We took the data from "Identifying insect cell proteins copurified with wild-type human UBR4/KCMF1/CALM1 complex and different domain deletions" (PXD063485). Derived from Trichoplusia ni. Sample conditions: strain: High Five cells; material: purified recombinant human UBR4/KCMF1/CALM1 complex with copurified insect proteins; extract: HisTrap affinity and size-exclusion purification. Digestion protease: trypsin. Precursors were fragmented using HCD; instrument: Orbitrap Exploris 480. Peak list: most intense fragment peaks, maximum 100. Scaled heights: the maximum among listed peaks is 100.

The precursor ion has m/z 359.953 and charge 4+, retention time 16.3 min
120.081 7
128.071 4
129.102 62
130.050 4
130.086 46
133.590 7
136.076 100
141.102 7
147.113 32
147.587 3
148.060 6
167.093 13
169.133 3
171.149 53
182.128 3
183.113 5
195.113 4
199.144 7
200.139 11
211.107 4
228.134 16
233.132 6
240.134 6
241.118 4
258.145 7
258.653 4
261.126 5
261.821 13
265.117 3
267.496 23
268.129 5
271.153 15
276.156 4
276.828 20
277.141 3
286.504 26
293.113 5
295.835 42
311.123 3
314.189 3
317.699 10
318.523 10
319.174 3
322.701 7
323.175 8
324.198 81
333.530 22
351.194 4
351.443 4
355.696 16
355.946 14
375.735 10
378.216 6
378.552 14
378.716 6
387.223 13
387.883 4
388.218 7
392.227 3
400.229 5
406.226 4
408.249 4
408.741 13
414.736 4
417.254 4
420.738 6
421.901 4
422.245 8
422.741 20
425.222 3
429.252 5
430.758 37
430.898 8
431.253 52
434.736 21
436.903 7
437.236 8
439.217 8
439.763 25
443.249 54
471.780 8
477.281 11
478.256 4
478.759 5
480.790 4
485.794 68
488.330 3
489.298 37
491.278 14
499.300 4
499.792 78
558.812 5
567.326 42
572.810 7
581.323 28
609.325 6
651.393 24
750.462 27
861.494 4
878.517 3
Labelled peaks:
y1-H2O 129.102
y1-NH3 130.086
immonium Y 136.076
y1 147.113
b2++ 147.587
y3-H2O++ 211.107
y2-H2O 258.145
y2 276.156
b6+++ 276.828
b2-NH3 277.141
b7+++ 295.835
b5++ 317.699
b8+++ 333.530
parent-NH3++++ 355.696
parent-NH3++++ M+1 355.946
b9+++ 387.883
b6-NH3++ 406.226
b6++ 414.736
b10+++ 430.898
b7-NH3++ 434.736
y3 439.217
b7++ 443.249
b8-NH3++ 491.278
b8++ 499.792
b9-NH3++ 572.810
b9++ 581.323
y5 609.325
Sequence: HRLARH(cam)GLYEK (prob. 80%); alternatively H(cam)RLARHGLYEK (prob. 5%); alternatively another sequence or form (prob. 15%)
Protein match: 40S ribosomal protein S24 (LOC113494829, A0A7E5VLP1); Protein positions: 90-100; Neutral mass: 1435.783 Da